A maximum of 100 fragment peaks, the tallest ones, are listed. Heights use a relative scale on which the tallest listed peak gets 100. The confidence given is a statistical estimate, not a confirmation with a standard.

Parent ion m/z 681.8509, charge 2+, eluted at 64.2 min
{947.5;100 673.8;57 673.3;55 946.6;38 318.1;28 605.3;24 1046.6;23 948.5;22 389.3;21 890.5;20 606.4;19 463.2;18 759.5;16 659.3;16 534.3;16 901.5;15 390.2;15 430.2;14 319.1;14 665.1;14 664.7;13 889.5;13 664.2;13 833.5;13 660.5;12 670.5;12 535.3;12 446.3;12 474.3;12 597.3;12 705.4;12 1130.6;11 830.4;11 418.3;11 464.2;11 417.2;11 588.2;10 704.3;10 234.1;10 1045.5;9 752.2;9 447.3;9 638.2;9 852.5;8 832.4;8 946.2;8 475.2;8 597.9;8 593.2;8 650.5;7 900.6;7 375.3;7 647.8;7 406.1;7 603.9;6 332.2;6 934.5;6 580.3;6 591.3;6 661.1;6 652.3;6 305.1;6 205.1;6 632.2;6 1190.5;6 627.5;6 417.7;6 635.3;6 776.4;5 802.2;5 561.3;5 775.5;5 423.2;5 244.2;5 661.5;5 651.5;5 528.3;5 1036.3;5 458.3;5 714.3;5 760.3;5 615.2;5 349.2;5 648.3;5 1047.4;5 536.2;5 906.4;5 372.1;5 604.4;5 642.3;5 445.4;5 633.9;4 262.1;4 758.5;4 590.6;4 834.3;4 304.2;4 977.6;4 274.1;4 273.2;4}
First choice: FGLVGGGAVAAGGDSK [confident, 99%]
Mods: none
Elemental formula: C59H95N17O20
Precursor error: -4.9 ppm
Cleavages seen: 12 of 15
Species: Prymnesium parvum
Residues the ladder does not order: F1-G2, S15-K16
Fragment ions: 205.1 is b2, 234.1 is y2, 318.1 is b3, 332.2 is y3-NH3, 349.2 is y3, 389.3 is a4, 417.2 is b4, 446.3 is a5, 463.2 is y5, 474.3 is b5, 534.3 is y6, 588.2 is b7 or y7-NH3, 605.3 is y7, 659.3 is b8, 673.3 is precursor-H2O^2, 673.8 is precursor-NH3^2, 704.3 is y8, 758.5 is b9, 775.5 is y9, 832.4 is y10, 889.5 is y11, 900.6 is b11, 946.6 is y12, 1045.5 is y13

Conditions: The sample under study is from Prymnesium parvum. Sample conditions: strain: 12B1; material: lyophilized cell pellet; extract: tryptic peptides (urea/SDS lysate). The protease here was trypsin. Precursors were fragmented using CID; instrument: Orbitrap Fusion. Expect fragment mass errors of up to 0.5 m/z.